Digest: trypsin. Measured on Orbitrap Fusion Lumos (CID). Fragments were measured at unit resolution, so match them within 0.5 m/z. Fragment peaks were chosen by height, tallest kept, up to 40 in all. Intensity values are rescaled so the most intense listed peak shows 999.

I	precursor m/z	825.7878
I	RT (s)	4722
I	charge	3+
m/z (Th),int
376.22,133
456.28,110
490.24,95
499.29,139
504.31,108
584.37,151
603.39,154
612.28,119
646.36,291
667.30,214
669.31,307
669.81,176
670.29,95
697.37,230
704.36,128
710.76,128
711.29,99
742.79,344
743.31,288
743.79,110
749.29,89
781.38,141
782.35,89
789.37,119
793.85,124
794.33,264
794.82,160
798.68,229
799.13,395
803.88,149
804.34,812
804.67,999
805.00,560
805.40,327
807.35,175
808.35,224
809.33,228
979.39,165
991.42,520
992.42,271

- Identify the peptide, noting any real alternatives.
  (+229.16)-K(+229.16)FMNPFNM(+15.99)PNLYQK(+229.16) [confident]

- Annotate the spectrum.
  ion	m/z
y1	376.22
b4^2	490.24
y2	504.31
b6^2	612.28
y3	667.30
b7^2	669.31
b8^2	742.79
y10^2	749.29
b4	979.39
y6	991.42
y6 isotope	992.42

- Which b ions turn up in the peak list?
  b4, b6, b7 and b8.

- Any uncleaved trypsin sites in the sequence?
  Number missed: 1, directly after K1.

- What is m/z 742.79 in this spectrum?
  The peak at m/z 742.79 is assigned to b8^2, which represents the first 8 residues (KFMNPFNM), charge 2+.